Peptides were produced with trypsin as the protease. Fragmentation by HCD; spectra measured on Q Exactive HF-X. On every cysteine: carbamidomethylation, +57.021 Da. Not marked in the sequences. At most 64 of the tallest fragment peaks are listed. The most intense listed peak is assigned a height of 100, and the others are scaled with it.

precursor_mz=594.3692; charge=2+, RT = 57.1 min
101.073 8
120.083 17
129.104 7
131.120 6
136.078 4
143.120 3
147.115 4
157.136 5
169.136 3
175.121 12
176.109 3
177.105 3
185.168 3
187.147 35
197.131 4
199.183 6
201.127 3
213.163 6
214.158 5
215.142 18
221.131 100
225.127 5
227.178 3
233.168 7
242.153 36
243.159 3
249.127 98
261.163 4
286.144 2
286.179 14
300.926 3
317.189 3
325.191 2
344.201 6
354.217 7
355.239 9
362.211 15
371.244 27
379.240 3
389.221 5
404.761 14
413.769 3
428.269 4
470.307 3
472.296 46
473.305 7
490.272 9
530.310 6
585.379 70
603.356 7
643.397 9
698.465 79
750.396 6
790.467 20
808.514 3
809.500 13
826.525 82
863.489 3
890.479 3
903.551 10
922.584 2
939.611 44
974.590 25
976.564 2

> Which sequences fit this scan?
1. TFIQLITPVR (confidence 99%)

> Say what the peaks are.
175.121 -> y1 +R | 371.244 -> y3 +PV | 472.296 -> y4 +T | 585.379 -> y5 +I | 698.465 -> y6 +L | 826.525 -> y7 +Q | 413.769 -> y7++ | 939.611 -> y8 +I | 470.307 -> y8++ | 249.127 -> b2 +TF | 362.211 -> b3 +I | 490.272 -> b4 +Q | 603.356 -> b5 +L | 354.217 -> y3-NH3 | 808.514 -> y7-H2O | 809.500 -> y7-NH3 | 404.761 -> y7-H2O++ | 922.584 -> y8-NH3 | 344.201 -> b3-H2O | 221.131 -> a2 | 169.136 -> int. PV-CO | 197.131 -> int. PV | 199.183 -> int. LI-CO | 214.158 -> int. IQ-CO | 227.178 -> int. LI | 233.168 -> int. FI-CO | 242.153 -> int. IQ | 261.163 -> int. FI | 355.239 -> int. IQL | 389.221 -> int. FIQ | 101.073 -> immonium Q | 120.083 -> immonium F
Likely also present: TIALFINQIR [z=2] - 215.142 -> b2 | 286.179 -> b3 | 530.310 -> y4 | 643.397 -> y5 | 790.467 -> y6 | 903.551 -> y7 | 974.590 -> y8